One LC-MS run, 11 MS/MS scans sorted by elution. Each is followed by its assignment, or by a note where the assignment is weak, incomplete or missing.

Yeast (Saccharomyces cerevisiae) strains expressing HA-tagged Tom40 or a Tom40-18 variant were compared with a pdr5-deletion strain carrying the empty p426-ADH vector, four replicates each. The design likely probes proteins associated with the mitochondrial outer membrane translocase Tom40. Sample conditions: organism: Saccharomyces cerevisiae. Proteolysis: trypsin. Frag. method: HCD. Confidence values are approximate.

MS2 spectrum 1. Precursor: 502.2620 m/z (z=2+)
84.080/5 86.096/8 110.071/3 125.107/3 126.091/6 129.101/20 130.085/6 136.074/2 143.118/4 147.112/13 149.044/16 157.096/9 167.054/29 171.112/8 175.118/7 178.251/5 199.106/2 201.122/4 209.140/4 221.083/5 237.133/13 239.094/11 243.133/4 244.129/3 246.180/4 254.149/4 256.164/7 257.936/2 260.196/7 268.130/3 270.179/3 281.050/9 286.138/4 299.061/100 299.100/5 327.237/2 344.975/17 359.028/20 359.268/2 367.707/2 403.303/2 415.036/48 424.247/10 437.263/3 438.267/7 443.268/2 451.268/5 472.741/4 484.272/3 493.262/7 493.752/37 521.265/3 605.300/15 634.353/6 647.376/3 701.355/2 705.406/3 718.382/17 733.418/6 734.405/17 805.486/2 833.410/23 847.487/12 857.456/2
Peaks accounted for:
- K-NH3 immonium, 84.08
- L/I immonium, 86.10
- a1, 143.12
- b1, 171.11
- y1, 175.12
- b2-H2O, 268.13
- b2, 286.14
- precursor-H2O++, 493.26
- precursor-NH3++, 493.75
- y5, 605.30
- b6, 701.36
- y6, 718.38
- y7, 833.41
Possible identities:
* (+42.01)-KDLSTNQR: 70%
* K(+42.01)DLSTNQR: 20%
Measured neutral mass: 1002.509 Da

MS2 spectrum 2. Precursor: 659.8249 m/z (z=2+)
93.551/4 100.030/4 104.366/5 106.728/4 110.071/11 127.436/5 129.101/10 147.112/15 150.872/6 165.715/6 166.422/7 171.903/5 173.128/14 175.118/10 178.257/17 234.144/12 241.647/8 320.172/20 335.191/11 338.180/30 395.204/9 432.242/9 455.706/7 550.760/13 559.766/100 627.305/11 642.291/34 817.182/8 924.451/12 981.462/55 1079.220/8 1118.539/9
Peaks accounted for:
- H immonium, 110.07
- y1-H2O, 129.10
- y1, 147.11
- a2, 173.13
- y2, 234.14
- b3-H2O, 320.17
- y3, 335.19
- b3, 338.18
- b4, 395.20
- y11-H2O++, 550.76
- y11++, 559.77
- y9, 924.45
- y10, 981.46
- y11, 1118.54
Possible identities:
* ISHGSAC[+71.0371]ASVTSK: 90%
Measured neutral mass: 1317.635 Da

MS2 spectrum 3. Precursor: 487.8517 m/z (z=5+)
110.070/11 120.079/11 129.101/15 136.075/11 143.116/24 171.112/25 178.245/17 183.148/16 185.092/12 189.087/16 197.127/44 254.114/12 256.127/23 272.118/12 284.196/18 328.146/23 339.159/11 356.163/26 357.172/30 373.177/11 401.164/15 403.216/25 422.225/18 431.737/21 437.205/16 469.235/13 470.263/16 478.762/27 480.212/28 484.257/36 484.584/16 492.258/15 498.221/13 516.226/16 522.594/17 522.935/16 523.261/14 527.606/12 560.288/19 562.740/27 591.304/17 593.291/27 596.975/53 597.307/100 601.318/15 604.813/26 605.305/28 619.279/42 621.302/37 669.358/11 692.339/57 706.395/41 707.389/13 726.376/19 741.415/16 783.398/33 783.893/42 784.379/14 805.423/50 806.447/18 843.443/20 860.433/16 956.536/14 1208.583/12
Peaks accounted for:
- H immonium, 110.07
- Y immonium, 136.08
- b2, 189.09
- internal PGT, 256.13
- b4-H2O, 401.16
- y7++, 422.23
- y4, 437.21
- y8-NH3++, 470.26
- y8++, 478.76
- precursor-H2O^5, 484.26
- y12+++, 484.58
- b5-H2O, 498.22
- b5, 516.23
- y13+++, 522.59
- y14+++, 560.29
- y10++, 604.81
- b11-H2O++, 605.31
- y6, 706.40
- y12++, 726.38
- y13++, 783.40
- y13++ isotope, 783.89
- y7, 843.44
- y8, 956.54
Possible identities:
* STTEPIQLNN(+0.98)KHDLHLRPGTY: 70%
* STTEPIQLN(+0.98)NKHDLHLRPGTY: 10%
Measured neutral mass: 2434.222 Da

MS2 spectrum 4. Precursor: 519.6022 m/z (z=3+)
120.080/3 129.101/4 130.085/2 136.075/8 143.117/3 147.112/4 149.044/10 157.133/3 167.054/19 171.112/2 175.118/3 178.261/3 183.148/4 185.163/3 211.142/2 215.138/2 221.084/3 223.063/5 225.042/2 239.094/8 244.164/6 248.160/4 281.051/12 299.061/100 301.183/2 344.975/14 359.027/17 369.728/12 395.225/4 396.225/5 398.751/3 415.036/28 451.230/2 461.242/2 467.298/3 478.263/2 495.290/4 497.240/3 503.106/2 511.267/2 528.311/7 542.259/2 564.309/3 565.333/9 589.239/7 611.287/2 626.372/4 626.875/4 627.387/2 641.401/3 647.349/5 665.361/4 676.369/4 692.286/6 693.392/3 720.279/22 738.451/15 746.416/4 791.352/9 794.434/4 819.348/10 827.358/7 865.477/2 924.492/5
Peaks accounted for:
- y1-H2O, 129.10
- y1-NH3, 130.09
- y1, 147.11
- y2, 244.16
- y7++, 369.73
- y5, 528.31
- b5, 589.24
- y6, 641.40
- a6, 692.29
- b6, 720.28
- y7, 738.45
- a7, 791.35
- b7, 819.35
Possible identities:
* (+42.01)-RSMDGMVPIANVPK: 75%
Measured neutral mass: 1555.785 Da

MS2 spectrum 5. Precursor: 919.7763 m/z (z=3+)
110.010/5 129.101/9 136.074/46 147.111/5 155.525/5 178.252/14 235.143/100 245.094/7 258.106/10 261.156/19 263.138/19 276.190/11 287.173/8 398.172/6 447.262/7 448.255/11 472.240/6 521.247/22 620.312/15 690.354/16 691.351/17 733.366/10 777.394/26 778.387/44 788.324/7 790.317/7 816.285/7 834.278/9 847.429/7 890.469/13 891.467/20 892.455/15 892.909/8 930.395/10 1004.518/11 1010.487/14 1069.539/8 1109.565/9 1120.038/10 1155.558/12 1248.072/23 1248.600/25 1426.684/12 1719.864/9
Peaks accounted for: -
Possible identities: no confident match
Measured neutral mass: 2756.307 Da

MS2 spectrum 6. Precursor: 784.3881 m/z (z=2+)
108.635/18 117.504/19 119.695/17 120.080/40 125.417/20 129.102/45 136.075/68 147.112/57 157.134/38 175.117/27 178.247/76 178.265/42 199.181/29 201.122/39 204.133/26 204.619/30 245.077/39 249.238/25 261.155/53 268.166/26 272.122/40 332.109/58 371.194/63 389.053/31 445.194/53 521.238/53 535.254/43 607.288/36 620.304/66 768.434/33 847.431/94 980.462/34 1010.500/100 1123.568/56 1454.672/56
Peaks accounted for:
- y1-H2O, 129.10
- Y immonium, 136.08
- y1, 147.11
- b2, 201.12
- internal DE, 245.08
- y2, 261.16
- internal SDE, 332.11
- b4, 445.19
- y4, 521.24
- y5, 620.30
- y7, 847.43
- y8, 1010.50
- y9, 1123.57
- y12, 1454.67
Possible identities:
* ISDEIYNIVMENK: 99%
Calculated mass: 1566.7600 Da
Measured neutral mass: 1566.762 Da

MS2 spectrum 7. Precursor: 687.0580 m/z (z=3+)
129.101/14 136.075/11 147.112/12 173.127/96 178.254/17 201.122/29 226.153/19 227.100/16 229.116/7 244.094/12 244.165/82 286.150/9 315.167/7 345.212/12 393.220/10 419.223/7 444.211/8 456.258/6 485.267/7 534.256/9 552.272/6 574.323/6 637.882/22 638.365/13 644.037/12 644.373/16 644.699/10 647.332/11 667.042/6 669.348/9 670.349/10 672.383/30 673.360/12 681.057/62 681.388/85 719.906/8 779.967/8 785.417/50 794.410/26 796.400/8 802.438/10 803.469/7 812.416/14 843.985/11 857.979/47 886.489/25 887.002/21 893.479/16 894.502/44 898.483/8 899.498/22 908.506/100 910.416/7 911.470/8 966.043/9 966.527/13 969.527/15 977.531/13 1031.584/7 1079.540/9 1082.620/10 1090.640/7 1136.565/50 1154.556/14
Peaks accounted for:
- y1-H2O, 129.10
- y1, 147.11
- y2-H2O, 226.15
- y4-NH3++, 229.12
- y2, 244.17
- b2, 286.15
- y3, 345.21
- b4, 456.26
- b9++, 485.27
- y10++, 637.88
- precursor-H2O+++, 681.06
- precursor-NH3+++, 681.39
- b7, 785.42
- b14++, 857.98
- b8, 898.48
- b15-H2O++, 899.50
- b15++, 908.51
- b9, 969.53
- y7, 977.53
- b10, 1082.62
- y8, 1090.64
Possible identities:
* ERGITIDIALWK(+42.05)FETPK: 85%
Calculated mass: 2058.1514 Da
Measured neutral mass: 2058.152 Da

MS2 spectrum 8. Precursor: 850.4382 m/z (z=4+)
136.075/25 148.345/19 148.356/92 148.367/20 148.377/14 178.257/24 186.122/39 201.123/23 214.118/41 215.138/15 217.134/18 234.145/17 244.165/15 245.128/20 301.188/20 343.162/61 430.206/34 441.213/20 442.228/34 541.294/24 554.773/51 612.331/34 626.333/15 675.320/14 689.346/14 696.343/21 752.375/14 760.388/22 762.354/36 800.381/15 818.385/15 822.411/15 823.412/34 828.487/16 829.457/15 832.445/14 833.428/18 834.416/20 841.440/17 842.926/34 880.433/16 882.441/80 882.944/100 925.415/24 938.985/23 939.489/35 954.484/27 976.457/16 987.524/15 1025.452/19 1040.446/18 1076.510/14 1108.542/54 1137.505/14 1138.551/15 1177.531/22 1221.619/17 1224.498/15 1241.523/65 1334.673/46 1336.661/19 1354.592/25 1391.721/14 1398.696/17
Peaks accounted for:
- y4-H2O++, 214.12
- y2, 234.15
- internal PFGQ, 430.21
- b12++, 554.77
- y17+++, 626.33
- y6, 696.34
- b8, 752.38
- y14++, 760.39
- b9, 823.41
- b10, 880.43
- y16++, 882.44
- y16++ isotope, 882.94
- y17++, 938.99
- y17++ isotope, 939.49
- y9, 1025.45
- b12, 1108.54
- y10, 1138.55
- b13, 1221.62
- y12, 1334.67
Possible identities:
* SASQHAGLAGLDISTLLPFGQPVIVN(+0.98)DHNPNSK: 40%
Measured neutral mass: 3397.724 Da

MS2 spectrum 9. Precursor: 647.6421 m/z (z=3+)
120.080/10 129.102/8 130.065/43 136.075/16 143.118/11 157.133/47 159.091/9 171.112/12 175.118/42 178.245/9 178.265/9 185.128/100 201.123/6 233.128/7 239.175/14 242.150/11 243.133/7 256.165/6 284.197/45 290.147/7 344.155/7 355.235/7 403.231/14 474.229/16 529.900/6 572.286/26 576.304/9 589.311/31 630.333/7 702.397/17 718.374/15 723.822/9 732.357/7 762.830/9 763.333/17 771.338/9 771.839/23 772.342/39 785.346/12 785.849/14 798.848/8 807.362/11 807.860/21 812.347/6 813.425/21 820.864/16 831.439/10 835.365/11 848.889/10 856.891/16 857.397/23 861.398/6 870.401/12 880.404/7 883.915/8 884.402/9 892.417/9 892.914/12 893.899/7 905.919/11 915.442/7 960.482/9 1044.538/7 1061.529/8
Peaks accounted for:
- Y immonium, 136.08
- internal AV-CO, 143.12
- a2, 157.13
- W immonium, 159.09
- internal AV, 171.11
- y1, 175.12
- b2, 185.13
- internal AVA, 242.15
- b3, 284.20
- y2, 290.15
- b4, 355.24
- y3, 403.23
- y4-NH3, 572.29
- y4, 589.31
- y5, 702.40
Possible identities:
* IAVAPYGGTLNELWLDR with an iron(III) ion in place of three protons (+52.911 Da) (unlocalised): 90%
Measured neutral mass: 1939.904 Da

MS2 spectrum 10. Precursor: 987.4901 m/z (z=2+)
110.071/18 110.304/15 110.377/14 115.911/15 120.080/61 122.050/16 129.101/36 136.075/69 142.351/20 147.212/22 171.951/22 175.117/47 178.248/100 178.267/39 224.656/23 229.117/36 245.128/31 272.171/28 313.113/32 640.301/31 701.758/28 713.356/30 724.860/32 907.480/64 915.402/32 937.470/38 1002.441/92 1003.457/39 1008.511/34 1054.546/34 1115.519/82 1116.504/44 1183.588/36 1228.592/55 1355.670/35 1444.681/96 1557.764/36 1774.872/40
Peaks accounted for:
- F immonium, 120.08
- y1, 175.12
- y7, 915.40
- y8, 1002.44
- y9, 1115.52
- y10, 1228.59
- y12, 1444.68
- y13, 1557.76
Possible identities:
* AKSELSEILSAFEFMDR via the M+1 peak: 90%
Calculated mass: 1971.9612 Da
Measured neutral mass: 1972.966 Da (M+1 peak)

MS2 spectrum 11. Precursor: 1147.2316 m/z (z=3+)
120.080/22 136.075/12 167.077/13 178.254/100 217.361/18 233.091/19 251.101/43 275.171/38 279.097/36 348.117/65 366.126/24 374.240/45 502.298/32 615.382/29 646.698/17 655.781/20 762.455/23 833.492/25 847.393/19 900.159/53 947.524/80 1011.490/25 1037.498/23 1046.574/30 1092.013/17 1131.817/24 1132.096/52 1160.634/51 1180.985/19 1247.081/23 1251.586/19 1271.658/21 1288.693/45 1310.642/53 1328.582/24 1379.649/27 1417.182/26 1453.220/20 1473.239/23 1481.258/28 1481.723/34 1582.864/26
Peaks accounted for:
- F immonium, 120.08
- Y immonium, 136.08
- a2, 251.10
- y3, 275.17
- b2, 279.10
- b3-H2O, 348.12
- b3, 366.13
- y4, 374.24
- y5, 502.30
- y6, 615.38
- y7, 762.46
- y8, 833.49
- y9, 947.52
- y11, 1160.63
- y12-NH3, 1271.66
- y12, 1288.69
- b12, 1328.58
- y25++, 1417.18
- y27++, 1481.26
- y14, 1582.86
Possible identities:
* DYSLGATLNNEQITTVDFFQNVNAFLQVGAK plus a sodium ion in place of a proton (+21.982 Da), site not determined: 90%
Measured neutral mass: 3438.673 Da